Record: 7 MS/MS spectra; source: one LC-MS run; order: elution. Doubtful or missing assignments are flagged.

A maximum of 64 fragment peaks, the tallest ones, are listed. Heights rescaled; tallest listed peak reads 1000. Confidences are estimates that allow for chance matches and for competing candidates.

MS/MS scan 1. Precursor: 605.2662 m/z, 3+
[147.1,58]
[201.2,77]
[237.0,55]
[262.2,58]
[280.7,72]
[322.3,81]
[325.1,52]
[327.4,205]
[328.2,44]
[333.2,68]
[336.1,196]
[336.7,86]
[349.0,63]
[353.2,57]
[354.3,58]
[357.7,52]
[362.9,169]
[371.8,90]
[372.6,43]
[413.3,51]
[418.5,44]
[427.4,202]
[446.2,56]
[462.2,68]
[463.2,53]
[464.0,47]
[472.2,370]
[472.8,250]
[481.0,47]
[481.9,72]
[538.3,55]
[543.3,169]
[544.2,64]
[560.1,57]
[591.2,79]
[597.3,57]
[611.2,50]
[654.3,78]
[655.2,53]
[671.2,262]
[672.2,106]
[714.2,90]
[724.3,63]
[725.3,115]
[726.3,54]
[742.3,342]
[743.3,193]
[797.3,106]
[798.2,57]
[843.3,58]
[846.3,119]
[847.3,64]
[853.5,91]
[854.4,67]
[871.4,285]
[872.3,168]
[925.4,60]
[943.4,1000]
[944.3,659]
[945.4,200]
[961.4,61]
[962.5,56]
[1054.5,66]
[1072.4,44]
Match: QREEQAEPD[-18.0106]GTEEADK
Estimated confidence: possible
Alternatives: QREEQAEPDGT[-18.0106]EEADK, possible
Explained peaks (first sequence):
[147.1,58] "y1"
[201.2,77] "none"
[237.0,55] "none"
[262.2,58] "y2"
[280.7,72] "none"
[322.3,81] "none"
[325.1,52] "none"
[327.4,205] "none"
[328.2,44] "none"
[333.2,68] "y3"
[336.1,196] "b5++"
[336.7,86] "none"
[349.0,63] "none"
[353.2,57] "none"
[354.3,58] "none"
[357.7,52] "none"
[362.9,169] "none"
[371.8,90] "b6++"
[372.6,43] "none"
[413.3,51] "none"
[418.5,44] "none"
[427.4,202] "b7-H2O++"
[446.2,56] "none"
[462.2,68] "y4"
[463.2,53] "none"
[464.0,47] "none"
[472.2,370] "y9++"
[472.8,250] "none"
[481.0,47] "none"
[481.9,72] "none"
[538.3,55] "none"
[543.3,169] "b4"
[544.2,64] "b4 isotope"
[560.1,57] "none"
[591.2,79] "y5"
[597.3,57] "none"
[611.2,50] "none"
[654.3,78] "b5-NH3"
[655.2,53] "none"
[671.2,262] "b5"
[672.2,106] "b5 isotope"
[714.2,90] "a6"
[724.3,63] "b6-H2O"
[725.3,115] "b6-NH3"
[726.3,54] "b6-NH3 isotope"
[742.3,342] "b6"
[743.3,193] "b6 isotope"
[797.3,106] "none"
[798.2,57] "none"
[843.3,58] "none"
[846.3,119] "y8"
[847.3,64] "y8 isotope"
[853.5,91] "none"
[854.4,67] "none"
[871.4,285] "b7"
[872.3,168] "b7 isotope"
[925.4,60] "y9-H2O"
[943.4,1000] "y9"
[944.3,659] "y9 isotope"
[945.4,200] "none"
[961.4,61] "none"
[962.5,56] "none"
[1054.5,66] "none"
[1072.4,44] "y10"

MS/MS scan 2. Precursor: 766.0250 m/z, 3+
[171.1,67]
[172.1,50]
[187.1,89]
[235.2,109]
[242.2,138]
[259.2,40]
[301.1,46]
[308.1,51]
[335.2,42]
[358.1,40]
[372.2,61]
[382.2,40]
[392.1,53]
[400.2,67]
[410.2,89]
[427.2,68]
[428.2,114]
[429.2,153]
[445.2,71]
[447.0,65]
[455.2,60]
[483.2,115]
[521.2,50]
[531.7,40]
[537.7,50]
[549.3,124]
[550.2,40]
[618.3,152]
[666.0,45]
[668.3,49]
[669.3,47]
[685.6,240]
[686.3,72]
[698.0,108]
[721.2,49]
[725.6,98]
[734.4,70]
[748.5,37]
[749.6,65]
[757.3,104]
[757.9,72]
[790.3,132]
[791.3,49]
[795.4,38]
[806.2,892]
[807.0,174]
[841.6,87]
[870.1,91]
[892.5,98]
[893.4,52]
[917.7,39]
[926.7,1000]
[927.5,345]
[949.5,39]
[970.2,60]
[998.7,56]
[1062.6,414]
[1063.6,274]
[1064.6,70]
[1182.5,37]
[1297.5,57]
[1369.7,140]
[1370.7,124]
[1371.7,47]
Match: GENGSP[+15.9949]GAP[+15.9949]GAP[+15.9949]GHP[+15.9949]GPP[+15.9949]GPVGPAGK
Estimated confidence: possible
Alternatives: GENGSP[+15.9949]GAP[+15.9949]GAP[+15.9949]GHP[+15.9949]GPPGP[+15.9949]VGPAGK, unlikely
Explained peaks (first sequence):
[171.1,67] "none"
[172.1,50] "none"
[187.1,89] "b2"
[235.2,109] "none"
[242.2,138] "none"
[259.2,40] "none"
[301.1,46] "b3"
[308.1,51] "none"
[335.2,42] "none"
[358.1,40] "b4"
[372.2,61] "y4"
[382.2,40] "none"
[392.1,53] "none"
[400.2,67] "none"
[410.2,89] "none"
[427.2,68] "b5-H2O"
[428.2,114] "b5-NH3"
[429.2,153] "y5"
[445.2,71] "b5"
[447.0,65] "none"
[455.2,60] "none"
[483.2,115] "none"
[521.2,50] "none"
[531.7,40] "none"
[537.7,50] "none"
[549.3,124] "b13++"
[550.2,40] "none"
[618.3,152] "none"
[666.0,45] "none"
[668.3,49] "b8-H2O"
[669.3,47] "none"
[685.6,240] "y15++"
[686.3,72] "none"
[698.0,108] "none"
[721.2,49] "none"
[725.6,98] "none"
[734.4,70] "none"
[748.5,37] "none"
[749.6,65] "y17++"
[757.3,104] "none"
[757.9,72] "none"
[790.3,132] "none"
[791.3,49] "none"
[795.4,38] "y9"
[806.2,892] "y18++"
[807.0,174] "none"
[841.6,87] "y19++"
[870.1,91] "y20++"
[892.5,98] "y10"
[893.4,52] "y10 isotope"
[917.7,39] "none"
[926.7,1000] "y21++"
[927.5,345] "none"
[949.5,39] "y11"
[970.2,60] "y22++"
[998.7,56] "y23++"
[1062.6,414] "y12"
[1063.6,274] "y12 isotope"
[1064.6,70] "none"
[1182.5,37] "none"
[1297.5,57] "none"
[1369.7,140] "y15"
[1370.7,124] "y15 isotope"
[1371.7,47] "none"

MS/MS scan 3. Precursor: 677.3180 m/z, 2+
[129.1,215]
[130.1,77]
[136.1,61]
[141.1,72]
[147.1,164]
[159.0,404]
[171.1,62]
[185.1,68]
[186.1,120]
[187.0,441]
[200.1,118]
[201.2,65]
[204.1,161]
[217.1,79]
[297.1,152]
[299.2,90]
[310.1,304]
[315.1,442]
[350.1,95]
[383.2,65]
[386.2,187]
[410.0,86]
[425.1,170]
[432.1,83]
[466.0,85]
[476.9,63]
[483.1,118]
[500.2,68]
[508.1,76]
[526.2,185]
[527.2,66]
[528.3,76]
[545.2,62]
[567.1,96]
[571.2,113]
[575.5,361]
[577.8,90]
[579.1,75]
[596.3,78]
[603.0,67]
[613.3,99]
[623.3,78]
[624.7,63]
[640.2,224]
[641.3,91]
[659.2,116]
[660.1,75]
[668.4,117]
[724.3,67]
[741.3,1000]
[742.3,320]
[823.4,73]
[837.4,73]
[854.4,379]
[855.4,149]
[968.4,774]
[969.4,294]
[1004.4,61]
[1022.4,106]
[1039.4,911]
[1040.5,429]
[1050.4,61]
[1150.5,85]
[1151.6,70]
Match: DAQANITNTN[+0.9840]YK
Estimated confidence: confident
Alternatives: -
Bond coverage: 10 of 11
Stretches of unproven order: D1-A2
Explained peaks:
[129.1,215] "y1-H2O"
[130.1,77] "none"
[136.1,61] "immonium Y"
[141.1,72] "none"
[147.1,164] "y1"
[159.0,404] "a2"
[171.1,62] "none"
[185.1,68] "none"
[186.1,120] "none"
[187.0,441] "b2"
[200.1,118] "none"
[201.2,65] "none"
[204.1,161] "none"
[217.1,79] "none"
[297.1,152] "b3-H2O"
[299.2,90] "none"
[310.1,304] "y2"
[315.1,442] "b3"
[350.1,95] "none"
[383.2,65] "none"
[386.2,187] "b4"
[410.0,86] "none"
[425.1,170] "y3"
[432.1,83] "none"
[466.0,85] "none"
[476.9,63] "none"
[483.1,118] "b5-NH3"
[500.2,68] "b5"
[508.1,76] "y4-H2O"
[526.2,185] "y4"
[527.2,66] "y4 isotope"
[528.3,76] "none"
[545.2,62] "none"
[567.1,96] "none"
[571.2,113] "none"
[575.5,361] "none"
[577.8,90] "none"
[579.1,75] "none"
[596.3,78] "b6-NH3"
[603.0,67] "none"
[613.3,99] "b6"
[623.3,78] "y5-NH3"
[624.7,63] "none"
[640.2,224] "y5"
[641.3,91] "y5 isotope"
[659.2,116] "none"
[660.1,75] "none"
[668.4,117] "p-H2O++"
[724.3,67] "y6-NH3"
[741.3,1000] "y6"
[742.3,320] "y6 isotope"
[823.4,73] "none"
[837.4,73] "y7-NH3"
[854.4,379] "y7"
[855.4,149] "y7 isotope"
[968.4,774] "y8"
[969.4,294] "y8 isotope"
[1004.4,61] "none"
[1022.4,106] "y9-NH3"
[1039.4,911] "y9"
[1040.5,429] "y9 isotope"
[1050.4,61] "none"
[1150.5,85] "y10-NH3"
[1151.6,70] "y10-NH3 isotope"

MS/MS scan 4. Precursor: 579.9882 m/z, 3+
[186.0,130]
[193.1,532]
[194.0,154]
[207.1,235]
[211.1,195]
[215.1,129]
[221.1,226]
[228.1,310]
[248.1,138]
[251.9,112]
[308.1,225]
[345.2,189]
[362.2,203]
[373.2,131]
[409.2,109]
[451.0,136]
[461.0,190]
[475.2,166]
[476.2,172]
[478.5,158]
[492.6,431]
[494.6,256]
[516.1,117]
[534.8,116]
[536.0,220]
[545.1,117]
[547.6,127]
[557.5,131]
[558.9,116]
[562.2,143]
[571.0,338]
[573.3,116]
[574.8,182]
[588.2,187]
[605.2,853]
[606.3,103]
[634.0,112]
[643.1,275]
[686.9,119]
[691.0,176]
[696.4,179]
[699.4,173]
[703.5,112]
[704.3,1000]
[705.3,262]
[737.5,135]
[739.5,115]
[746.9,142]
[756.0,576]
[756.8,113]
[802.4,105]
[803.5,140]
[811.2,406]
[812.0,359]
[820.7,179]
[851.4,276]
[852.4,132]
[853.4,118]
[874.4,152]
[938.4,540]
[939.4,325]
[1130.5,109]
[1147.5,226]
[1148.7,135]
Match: VQLLHTQNTS[+27.9949]LINTK
Estimated confidence: likely
Alternatives: VQLLHTQNT[+27.9949]SLINTK, unlikely
Explained peaks (first sequence):
[186.0,130] "none"
[193.1,532] "none"
[194.0,154] "none"
[207.1,235] "none"
[211.1,195] "b2-NH3"
[215.1,129] "none"
[221.1,226] "none"
[228.1,310] "b2"
[248.1,138] "y2"
[251.9,112] "none"
[308.1,225] "none"
[345.2,189] "y3-NH3"
[362.2,203] "y3"
[373.2,131] "none"
[409.2,109] "none"
[451.0,136] "none"
[461.0,190] "none"
[475.2,166] "y4"
[476.2,172] "none"
[478.5,158] "none"
[492.6,431] "none"
[494.6,256] "none"
[516.1,117] "none"
[534.8,116] "none"
[536.0,220] "none"
[545.1,117] "none"
[547.6,127] "none"
[557.5,131] "none"
[558.9,116] "none"
[562.2,143] "none"
[571.0,338] "none"
[573.3,116] "b5-H2O"
[574.8,182] "none"
[588.2,187] "y5"
[605.2,853] "none"
[606.3,103] "none"
[634.0,112] "none"
[643.1,275] "y11++"
[686.9,119] "none"
[691.0,176] "none"
[696.4,179] "none"
[699.4,173] "y12++"
[703.5,112] "y6"
[704.3,1000] "none"
[705.3,262] "none"
[737.5,135] "none"
[739.5,115] "none"
[746.9,142] "none"
[756.0,576] "y13++"
[756.8,113] "none"
[802.4,105] "none"
[803.5,140] "none"
[811.2,406] "none"
[812.0,359] "none"
[820.7,179] "none"
[851.4,276] "none"
[852.4,132] "none"
[853.4,118] "none"
[874.4,152] "none"
[938.4,540] "none"
[939.4,325] "none"
[1130.5,109] "none"
[1147.5,226] "y10"
[1148.7,135] "none"

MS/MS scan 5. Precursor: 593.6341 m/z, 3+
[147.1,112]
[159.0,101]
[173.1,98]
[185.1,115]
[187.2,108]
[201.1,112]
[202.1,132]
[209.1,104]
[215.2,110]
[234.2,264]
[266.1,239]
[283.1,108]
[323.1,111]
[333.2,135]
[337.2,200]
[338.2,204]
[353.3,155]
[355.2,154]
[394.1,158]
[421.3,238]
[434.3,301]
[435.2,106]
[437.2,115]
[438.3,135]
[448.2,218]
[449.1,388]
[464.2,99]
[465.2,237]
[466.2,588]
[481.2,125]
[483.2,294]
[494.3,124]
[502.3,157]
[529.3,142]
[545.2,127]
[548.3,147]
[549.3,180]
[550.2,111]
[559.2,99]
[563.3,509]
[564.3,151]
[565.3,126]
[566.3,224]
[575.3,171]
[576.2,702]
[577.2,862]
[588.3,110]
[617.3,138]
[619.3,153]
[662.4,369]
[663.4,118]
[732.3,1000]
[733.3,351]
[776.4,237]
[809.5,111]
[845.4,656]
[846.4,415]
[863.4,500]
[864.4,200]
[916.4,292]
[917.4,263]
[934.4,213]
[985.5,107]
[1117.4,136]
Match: KMEIDDLASNVETVSK
Estimated confidence: confident
Alternatives: -
Bond coverage: 11 of 15
Stretches of unproven order: K1-D5
Explained peaks:
[147.1,112] "y1"
[159.0,101] "none"
[173.1,98] "none"
[185.1,115] "none"
[187.2,108] "none"
[201.1,112] "none"
[202.1,132] "none"
[209.1,104] "none"
[215.2,110] "none"
[234.2,264] "y2"
[266.1,239] "none"
[283.1,108] "none"
[323.1,111] "none"
[333.2,135] "y3"
[337.2,200] "none"
[338.2,204] "none"
[353.3,155] "none"
[355.2,154] "none"
[394.1,158] "none"
[421.3,238] "none"
[434.3,301] "y4"
[435.2,106] "y4 isotope"
[437.2,115] "none"
[438.3,135] "none"
[448.2,218] "none"
[449.1,388] "none"
[464.2,99] "none"
[465.2,237] "none"
[466.2,588] "none"
[481.2,125] "none"
[483.2,294] "none"
[494.3,124] "none"
[502.3,157] "b4 or b9++"
[529.3,142] "none"
[545.2,127] "none"
[548.3,147] "none"
[549.3,180] "none"
[550.2,111] "none"
[559.2,99] "b10++"
[563.3,509] "y5"
[564.3,151] "y5 isotope"
[565.3,126] "none"
[566.3,224] "none"
[575.3,171] "none"
[576.2,702] "none"
[577.2,862] "none"
[588.3,110] "none"
[617.3,138] "b5"
[619.3,153] "none"
[662.4,369] "y6"
[663.4,118] "y6 isotope"
[732.3,1000] "b6"
[733.3,351] "b6 isotope"
[776.4,237] "y7"
[809.5,111] "none"
[845.4,656] "b7"
[846.4,415] "b7 isotope"
[863.4,500] "y8"
[864.4,200] "y8 isotope"
[916.4,292] "b8"
[917.4,263] "none"
[934.4,213] "y9"
[985.5,107] "b9-H2O"
[1117.4,136] "b10"

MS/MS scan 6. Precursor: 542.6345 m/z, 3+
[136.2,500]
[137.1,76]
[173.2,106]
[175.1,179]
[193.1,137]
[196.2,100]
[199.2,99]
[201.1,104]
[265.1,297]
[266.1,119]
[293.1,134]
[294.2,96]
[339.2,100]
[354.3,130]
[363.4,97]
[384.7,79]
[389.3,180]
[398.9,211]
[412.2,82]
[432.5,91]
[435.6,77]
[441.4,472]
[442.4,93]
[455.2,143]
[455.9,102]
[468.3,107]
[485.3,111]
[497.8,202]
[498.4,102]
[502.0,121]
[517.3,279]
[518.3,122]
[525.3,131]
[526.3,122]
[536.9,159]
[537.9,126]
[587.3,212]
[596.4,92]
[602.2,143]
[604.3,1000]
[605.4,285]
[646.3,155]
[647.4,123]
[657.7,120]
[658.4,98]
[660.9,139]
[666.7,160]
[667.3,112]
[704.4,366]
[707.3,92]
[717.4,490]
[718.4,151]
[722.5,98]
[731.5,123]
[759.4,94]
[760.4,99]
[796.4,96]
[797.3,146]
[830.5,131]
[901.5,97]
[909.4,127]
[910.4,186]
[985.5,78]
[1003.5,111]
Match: QLD[-18.0106]EKEALISQLTR
Estimated confidence: possible
Alternatives: QLDE[-18.0106]KEALISQLTR, unlikely; QLDEKE[-18.0106]ALISQLTR, unlikely
Explained peaks (first sequence):
[136.2,500] "none"
[137.1,76] "none"
[173.2,106] "none"
[175.1,179] "y1"
[193.1,137] "none"
[196.2,100] "none"
[199.2,99] "none"
[201.1,104] "none"
[265.1,297] "none"
[266.1,119] "none"
[293.1,134] "none"
[294.2,96] "none"
[339.2,100] "b3"
[354.3,130] "none"
[363.4,97] "b6++"
[384.7,79] "none"
[389.3,180] "y3"
[398.9,211] "b7++"
[412.2,82] "none"
[432.5,91] "none"
[435.6,77] "none"
[441.4,472] "none"
[442.4,93] "none"
[455.2,143] "b8++"
[455.9,102] "none"
[468.3,107] "b4"
[485.3,111] "none"
[497.8,202] "none"
[498.4,102] "none"
[502.0,121] "none"
[517.3,279] "y4"
[518.3,122] "y4 isotope"
[525.3,131] "none"
[526.3,122] "none"
[536.9,159] "p-H2O+++"
[537.9,126] "none"
[587.3,212] "y5-NH3"
[596.4,92] "b5"
[602.2,143] "none"
[604.3,1000] "y5"
[605.4,285] "y5 isotope"
[646.3,155] "none"
[647.4,123] "none"
[657.7,120] "none"
[658.4,98] "none"
[660.9,139] "none"
[666.7,160] "none"
[667.3,112] "none"
[704.4,366] "none"
[707.3,92] "b6-H2O"
[717.4,490] "y6"
[718.4,151] "y6 isotope"
[722.5,98] "none"
[731.5,123] "none"
[759.4,94] "none"
[760.4,99] "none"
[796.4,96] "b7"
[797.3,146] "none"
[830.5,131] "y7"
[901.5,97] "y8"
[909.4,127] "b8"
[910.4,186] "none"
[985.5,78] "none"
[1003.5,111] "none"

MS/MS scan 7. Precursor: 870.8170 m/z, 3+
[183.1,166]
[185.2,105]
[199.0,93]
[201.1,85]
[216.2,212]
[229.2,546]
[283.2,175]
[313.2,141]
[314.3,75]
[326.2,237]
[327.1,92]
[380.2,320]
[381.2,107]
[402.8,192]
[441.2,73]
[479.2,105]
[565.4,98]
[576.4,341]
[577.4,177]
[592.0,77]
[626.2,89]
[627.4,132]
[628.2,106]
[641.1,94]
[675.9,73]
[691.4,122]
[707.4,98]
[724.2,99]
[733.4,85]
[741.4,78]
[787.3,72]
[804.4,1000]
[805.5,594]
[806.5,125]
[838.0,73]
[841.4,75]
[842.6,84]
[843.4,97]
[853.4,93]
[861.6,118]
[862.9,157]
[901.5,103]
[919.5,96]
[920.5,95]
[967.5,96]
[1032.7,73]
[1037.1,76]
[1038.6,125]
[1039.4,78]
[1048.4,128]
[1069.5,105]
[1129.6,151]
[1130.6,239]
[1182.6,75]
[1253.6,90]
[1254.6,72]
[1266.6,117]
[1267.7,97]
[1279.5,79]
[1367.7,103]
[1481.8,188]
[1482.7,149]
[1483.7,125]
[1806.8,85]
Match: SKPSKPSEPMLALDPIDPPGKPVPL
Estimated confidence: probable
Alternatives: -
Bond coverage: 12 of 24
Stretches of unproven order: S1-K2, S4-E8, P9-M10, L13-D14, P19-V23, P24-L25
Explained peaks:
[183.1,166] "none"
[185.2,105] "none"
[199.0,93] "none"
[201.1,85] "none"
[216.2,212] "b2"
[229.2,546] "y2"
[283.2,175] "none"
[313.2,141] "b3"
[314.3,75] "none"
[326.2,237] "none"
[327.1,92] "none"
[380.2,320] "none"
[381.2,107] "none"
[402.8,192] "y8++"
[441.2,73] "none"
[479.2,105] "none"
[565.4,98] "y11++"
[576.4,341] "none"
[577.4,177] "none"
[592.0,77] "b11++"
[626.2,89] "none"
[627.4,132] "b12++"
[628.2,106] "none"
[641.1,94] "none"
[675.9,73] "none"
[691.4,122] "none"
[707.4,98] "y7"
[724.2,99] "none"
[733.4,85] "none"
[741.4,78] "b14++"
[787.3,72] "y8-NH3"
[804.4,1000] "y8"
[805.5,594] "y8 isotope"
[806.5,125] "none"
[838.0,73] "none"
[841.4,75] "b8"
[842.6,84] "none"
[843.4,97] "none"
[853.4,93] "none"
[861.6,118] "none"
[862.9,157] "none"
[901.5,103] "y9-H2O"
[919.5,96] "y9"
[920.5,95] "none"
[967.5,96] "none"
[1032.7,73] "y10"
[1037.1,76] "none"
[1038.6,125] "none"
[1039.4,78] "none"
[1048.4,128] "none"
[1069.5,105] "b10"
[1129.6,151] "y11"
[1130.6,239] "none"
[1182.6,75] "b11"
[1253.6,90] "none"
[1254.6,72] "none"
[1266.6,117] "none"
[1267.7,97] "none"
[1279.5,79] "none"
[1367.7,103] "none"
[1481.8,188] "b14"
[1482.7,149] "b14 isotope"
[1483.7,125] "none"
[1806.8,85] "none"

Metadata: Source organism: Homo sapiens. Sample conditions: material: skeletal muscle biopsy; clinical group: healthy (no neuromuscular disorder); extract: whole tissue protein lysate, tryptic digest. The sample was digested using trypsin. Fragmentation: HCD; instrument: Orbitrap Fusion Lumos. Fragments were measured at unit resolution, so match them within 0.5 m/z.